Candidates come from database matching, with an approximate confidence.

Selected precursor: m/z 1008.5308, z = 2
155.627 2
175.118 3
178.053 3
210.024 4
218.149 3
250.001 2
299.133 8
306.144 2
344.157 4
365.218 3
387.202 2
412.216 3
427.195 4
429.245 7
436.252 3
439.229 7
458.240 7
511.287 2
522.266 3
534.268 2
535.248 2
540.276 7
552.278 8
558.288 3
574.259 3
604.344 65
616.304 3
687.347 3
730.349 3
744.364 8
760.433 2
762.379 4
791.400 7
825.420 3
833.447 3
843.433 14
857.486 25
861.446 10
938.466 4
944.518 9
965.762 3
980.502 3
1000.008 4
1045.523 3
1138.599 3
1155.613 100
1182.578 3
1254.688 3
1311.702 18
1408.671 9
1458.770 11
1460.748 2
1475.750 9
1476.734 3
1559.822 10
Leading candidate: AGSGALTFGVPNSPGVPAAFAK
Estimated probability: 99%
Alternative assignments: nothing close
Modified residues: none
Molecular formula: C92H142N24O27
Error: -0.3 ppm
Cleavages seen: 13 of 21
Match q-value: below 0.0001
Source protein: Glutamate-1-semialdehyde 2,1-aminomutase (hemL, P48247)
Residues: 153-174
Species: Pseudomonas aeruginosa
Observed mass: 2015.047 Da
Peaks accounted for: y2+ = 218.15, int. PNS = 299.13, int. TFG = 306.14, b5+ = 344.16, y3+ = 365.22, int. PAAF = 387.20, y4+ = 436.25, b6-H2O+ = 439.23, int. PAAFA = 458.24, b7-H2O+ = 540.28, int. PNSPGV = 552.28, b7+ = 558.29, y6+ = 604.34, b8-H2O+ = 687.35, b9-H2O+ = 744.36, y8+ = 760.43, b9+ = 762.38, a10+ = 833.45, b10-H2O+ = 843.43, y9+ = 857.49, b10+ = 861.45, y10+ = 944.52, parent-NH3++ = 1000.01, y12+ = 1155.61, y13+ = 1254.69, y14+ = 1311.70, y15+ = 1458.77, y16+ = 1559.82

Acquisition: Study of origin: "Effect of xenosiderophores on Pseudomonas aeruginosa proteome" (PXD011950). The specimen is from Pseudomonas aeruginosa PAO1. The protease here was trypsin. These spectra were measured on Q Exactive.